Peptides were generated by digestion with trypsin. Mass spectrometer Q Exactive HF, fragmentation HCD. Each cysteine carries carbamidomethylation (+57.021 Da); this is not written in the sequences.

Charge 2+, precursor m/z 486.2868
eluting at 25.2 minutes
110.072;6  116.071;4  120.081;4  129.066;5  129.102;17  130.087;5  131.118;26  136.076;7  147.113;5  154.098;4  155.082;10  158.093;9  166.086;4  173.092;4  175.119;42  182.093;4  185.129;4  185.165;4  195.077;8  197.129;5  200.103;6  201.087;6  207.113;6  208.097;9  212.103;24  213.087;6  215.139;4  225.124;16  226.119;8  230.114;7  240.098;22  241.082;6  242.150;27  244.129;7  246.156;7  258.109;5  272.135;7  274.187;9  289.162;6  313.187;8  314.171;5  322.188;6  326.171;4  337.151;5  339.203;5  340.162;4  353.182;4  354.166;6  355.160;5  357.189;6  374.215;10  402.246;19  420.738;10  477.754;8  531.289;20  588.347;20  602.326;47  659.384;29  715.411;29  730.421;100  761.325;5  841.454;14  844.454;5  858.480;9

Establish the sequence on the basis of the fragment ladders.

With a charge of 2+, the precursor at m/z 486.2868 amounts to 970.559 Da as a neutral molecule.

The y series goes from the C-terminus, and its starting value is water plus a proton (19.018):
y1 175.119: +156.101 = R
y2 246.156: +71.037 = A
y3 374.215: +128.059 = Q
y5 588.347: +214.132 = possibly L/I + T (order not shown)
y6 659.384: +71.037 = A
y7 730.421: +71.037 = A
y8 858.480: +128.059 = Q
From the end of the y ladder to the whole peptide (MH+): 113.09 = L/I

b ions: N-terminus first, starting mass one proton (1.007):
b2 242.150: +241.143 = possibly L/I + Q (order not shown)
b3 313.187: +71.037 = A

Combined: LQAA[214.132 Da]QAR. These steps give only the mass of each gap. Any L could be I.

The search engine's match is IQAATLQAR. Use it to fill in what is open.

214.132: TL, 214.132 by calculation
The peptide's calculated mass is 970.556 Da.

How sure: 99%
Peak assignments: internal-AT-H2O at 155.082 | y1-NH3 at 158.093 | internal-AT at 173.092 | y1 at 175.119 | internal-TL-H2O at 197.129 | internal-QA at 200.103 | internal-TL at 215.139 | b2-NH3 at 225.124 | internal-AAT-H2O at 226.119 | b2 at 242.150 | internal-AAT at 244.129 | y2 at 246.156 | b3 at 313.187 | y3-NH3 at 357.189 | y3 at 374.215 | y8-H2O^2+ at 420.738 | y5 at 588.347 | y6 at 659.384 | y7 at 730.421 | y8-NH3 at 841.454 | y8 at 858.480
Probably co-isolated: QEIAEINR, charge 2, m/z 486.76; its peaks: b2 at 258.109 | y2 at 289.162 | y3 at 402.246 | y4 at 531.289 | y5 at 602.326 | y6 at 715.411 | y7 at 844.454